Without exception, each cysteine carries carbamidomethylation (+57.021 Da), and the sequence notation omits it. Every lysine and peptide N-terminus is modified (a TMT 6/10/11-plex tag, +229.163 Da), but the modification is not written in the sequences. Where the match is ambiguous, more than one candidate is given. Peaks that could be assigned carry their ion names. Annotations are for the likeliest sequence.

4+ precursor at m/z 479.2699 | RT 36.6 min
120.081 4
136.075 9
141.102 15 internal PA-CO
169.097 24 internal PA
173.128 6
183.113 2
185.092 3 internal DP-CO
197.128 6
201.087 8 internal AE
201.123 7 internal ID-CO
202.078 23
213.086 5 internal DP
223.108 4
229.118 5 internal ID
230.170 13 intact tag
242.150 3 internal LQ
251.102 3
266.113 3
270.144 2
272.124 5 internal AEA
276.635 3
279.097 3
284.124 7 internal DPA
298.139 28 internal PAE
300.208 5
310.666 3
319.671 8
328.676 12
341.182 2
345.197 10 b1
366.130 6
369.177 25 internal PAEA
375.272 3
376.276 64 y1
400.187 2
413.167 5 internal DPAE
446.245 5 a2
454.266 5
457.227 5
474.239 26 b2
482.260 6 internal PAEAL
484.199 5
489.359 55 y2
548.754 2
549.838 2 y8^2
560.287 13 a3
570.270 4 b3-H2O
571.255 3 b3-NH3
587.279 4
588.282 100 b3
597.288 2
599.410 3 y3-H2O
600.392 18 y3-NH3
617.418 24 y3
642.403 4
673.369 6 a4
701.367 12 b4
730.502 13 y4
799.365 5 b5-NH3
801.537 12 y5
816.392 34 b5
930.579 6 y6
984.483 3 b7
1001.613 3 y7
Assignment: DENIDPAEALQLK
Confidence in the match: 99%
Lower-ranked matches: none close
Modifications: only the fixed ones
Elemental formula: C78[13C]8H142N18[15N]2O28
Mass error: -0.3 ppm
Precursor neutral mass: 1913.050 Da

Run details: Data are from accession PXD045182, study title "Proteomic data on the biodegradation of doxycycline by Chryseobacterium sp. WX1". Sample from Chryseobacterium sp. P567. Conditions of this sample: strain: WX1; material: cells; time: 24 h; medium: doxycycline degradation medium. Digest: trypsin. Instrument: Orbitrap Exploris 480, HCD.